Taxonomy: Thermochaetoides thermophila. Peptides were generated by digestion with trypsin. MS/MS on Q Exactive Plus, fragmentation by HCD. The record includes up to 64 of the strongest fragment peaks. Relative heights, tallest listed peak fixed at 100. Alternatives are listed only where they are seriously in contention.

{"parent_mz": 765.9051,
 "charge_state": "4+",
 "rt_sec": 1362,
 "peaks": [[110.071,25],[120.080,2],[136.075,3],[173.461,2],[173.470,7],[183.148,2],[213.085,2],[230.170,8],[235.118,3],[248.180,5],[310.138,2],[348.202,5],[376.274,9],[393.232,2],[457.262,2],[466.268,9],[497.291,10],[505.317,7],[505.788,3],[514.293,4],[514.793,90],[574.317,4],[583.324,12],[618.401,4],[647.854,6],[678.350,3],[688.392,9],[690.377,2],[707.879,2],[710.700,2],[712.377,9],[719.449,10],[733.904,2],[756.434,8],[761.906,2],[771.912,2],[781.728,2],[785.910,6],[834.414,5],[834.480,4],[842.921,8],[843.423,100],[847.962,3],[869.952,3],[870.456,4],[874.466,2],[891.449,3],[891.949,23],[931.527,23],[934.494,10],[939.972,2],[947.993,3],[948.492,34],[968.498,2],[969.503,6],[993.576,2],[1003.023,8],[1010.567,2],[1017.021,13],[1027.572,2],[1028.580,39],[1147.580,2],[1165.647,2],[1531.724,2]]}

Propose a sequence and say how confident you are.
(+229.16)-YAGK(+229.16)DATEEFDPIHPPDTLEK(+229.16) (99%)

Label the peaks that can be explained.
110.07	imm H
120.08	imm F
136.08	imm Y
213.09	internal DP
230.17	tag ion
235.12	internal HP
310.14	internal PPD
348.20	internal PIH
376.27	y1
393.23	b1
457.26	y6-H2O++
466.27	y6++
497.29	b5++
505.32	y2
505.79	y7-H2O++
514.79	y7++
574.32	y8-H2O++
618.40	y3
647.85	b8++
678.35	b14+++
688.39	y10++
710.70	b15+++
712.38	b9++
719.45	y4
785.91	b10++
834.41	b11-H2O++
834.48	y5
843.42	b11++
891.95	b12++
931.53	y6
939.97	b13-NH3++
948.49	b13++
993.58	b5
1010.57	y7-H2O
1017.02	b14++
1028.58	y7